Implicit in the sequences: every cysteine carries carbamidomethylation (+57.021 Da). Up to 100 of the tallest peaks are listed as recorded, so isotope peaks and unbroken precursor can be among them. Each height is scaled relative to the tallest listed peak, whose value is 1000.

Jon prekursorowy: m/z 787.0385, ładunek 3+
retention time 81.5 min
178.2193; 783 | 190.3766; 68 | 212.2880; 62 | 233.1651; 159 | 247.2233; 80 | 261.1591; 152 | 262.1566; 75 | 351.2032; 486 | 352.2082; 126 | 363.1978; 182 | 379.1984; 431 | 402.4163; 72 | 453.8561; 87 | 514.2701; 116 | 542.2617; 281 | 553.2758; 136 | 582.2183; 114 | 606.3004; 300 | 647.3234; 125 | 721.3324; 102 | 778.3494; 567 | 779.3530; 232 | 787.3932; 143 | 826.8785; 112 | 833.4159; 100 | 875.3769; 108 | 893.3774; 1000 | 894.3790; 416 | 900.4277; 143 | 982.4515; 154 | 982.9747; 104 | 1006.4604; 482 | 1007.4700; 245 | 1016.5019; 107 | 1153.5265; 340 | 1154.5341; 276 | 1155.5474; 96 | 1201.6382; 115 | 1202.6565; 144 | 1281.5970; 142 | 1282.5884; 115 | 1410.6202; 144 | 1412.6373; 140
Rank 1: EPAVYFK[+114.0429]EQFLDGDGWTSR (99%)
PTMs: a diglycine remnant of ubiquitin on K7 | Monoisotopic mass: 2358.0917 Da | Backbone bonds with an ion: 12 of 18 | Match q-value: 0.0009 | From protein: Calreticulin (CALR, P27797) | Position in protein: 18-36 | Species: Homo sapiens | Peptide ends: one end was not made by the enzyme
Ions assigned:
int FL-CO: 233.1651
int FL: 261.1591
y2+: 262.1566
y3+: 363.1978
b4-H2O+: 379.1984
b5-H2O+: 542.2617
int YFK[+114.0429]: 553.2758
y5+: 606.3004
y6+: 721.3324
y7+: 778.3494
y7+ isotope: 779.3530
y13++: 826.8785
y8-H2O+: 875.3769
y8+: 893.3774
y8+ isotope: 894.3790
y14++: 900.4277
y9+: 1006.4604
y9+ isotope: 1007.4700
y10+: 1153.5265
y10+ isotope: 1154.5341
y10+ 2nd isotope: 1155.5474
y11+: 1281.5970
y12+: 1410.6202

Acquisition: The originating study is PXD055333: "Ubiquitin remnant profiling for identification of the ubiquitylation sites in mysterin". In terms of species, the sample is from Homo sapiens. Experimental condition: strain: HEK293T; material: cells; genotype: mysterin RING finger and RZ finger mutant (H4014N/H4509A) overexpression; extract: K-ε-GG ubiquitin remnant peptide enrichment. Protein digestion was performed with trypsin. MS2 spectra: HCD, acquired on Orbitrap Fusion Lumos.